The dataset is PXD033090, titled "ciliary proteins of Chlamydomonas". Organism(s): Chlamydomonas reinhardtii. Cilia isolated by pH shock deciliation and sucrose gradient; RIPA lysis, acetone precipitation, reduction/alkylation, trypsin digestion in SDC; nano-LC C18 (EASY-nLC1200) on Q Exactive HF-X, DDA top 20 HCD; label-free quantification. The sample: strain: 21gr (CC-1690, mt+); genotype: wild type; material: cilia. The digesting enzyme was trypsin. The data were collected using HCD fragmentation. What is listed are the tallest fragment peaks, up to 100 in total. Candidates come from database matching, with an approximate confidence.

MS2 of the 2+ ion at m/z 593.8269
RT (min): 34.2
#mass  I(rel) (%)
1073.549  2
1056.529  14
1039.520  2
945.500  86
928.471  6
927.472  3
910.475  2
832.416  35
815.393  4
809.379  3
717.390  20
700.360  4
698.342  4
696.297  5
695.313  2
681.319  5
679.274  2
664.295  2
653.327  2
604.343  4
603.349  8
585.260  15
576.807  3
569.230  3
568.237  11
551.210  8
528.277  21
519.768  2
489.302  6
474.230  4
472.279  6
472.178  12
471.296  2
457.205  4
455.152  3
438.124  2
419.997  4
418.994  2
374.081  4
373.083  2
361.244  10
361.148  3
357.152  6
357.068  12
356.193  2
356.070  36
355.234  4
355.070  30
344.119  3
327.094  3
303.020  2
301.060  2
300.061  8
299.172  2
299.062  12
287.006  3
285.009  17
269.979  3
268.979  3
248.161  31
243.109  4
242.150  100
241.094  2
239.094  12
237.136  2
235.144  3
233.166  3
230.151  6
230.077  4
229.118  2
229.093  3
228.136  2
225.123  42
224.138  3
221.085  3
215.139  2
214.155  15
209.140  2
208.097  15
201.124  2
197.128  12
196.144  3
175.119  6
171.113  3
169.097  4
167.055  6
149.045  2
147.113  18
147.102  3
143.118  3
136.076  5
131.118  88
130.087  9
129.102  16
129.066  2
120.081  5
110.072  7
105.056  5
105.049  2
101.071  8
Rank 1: LQLDNNQITK
Confidence: very high, 99%
Calculated mass: 1185.6354 Da
Intensity explained: 57%
Source protein: Dynein regulatory complex subunit 3 (DRC3, A8IVX2)
Residues: 72-81
Order not shown by the fragments: none
Matched peaks: 101.07 is imm Q; 129.10 is y1-H2O; 130.09 is y1-NH3; 147.11 is y1; 197.13 is int. IT-H2O; 201.12 is int. LD-CO; 214.16 is a2; 215.14 is int. IT; 224.14 is b2-H2O; 225.12 is b2-NH3; 229.09 is int. NN; 229.12 is int. LD; 230.08 is int. DN; 230.15 is y2-H2O; 242.15 is b2; 243.11 is int. NQ; 248.16 is y2; 344.12 is int. DNN; 355.23 is b3; 356.19 is int. NQI; 357.15 is int. NNQ; 361.24 is y3; 457.21 is int. LDNN; 471.30 is y4-H2O; 472.18 is int. DNNQ; 472.28 is y4-NH3; 489.30 is y4; 528.28 is y9-H2O²⁺; 603.35 is y5; 681.32 is b6-NH3; 698.34 is b6; 700.36 is y6-NH3; 717.39 is y6; 809.38 is b7-NH3; 815.39 is y7-NH3; 832.42 is y7; 928.47 is y8-NH3; 945.50 is y8; 1056.53 is y9-NH3; 1073.55 is y9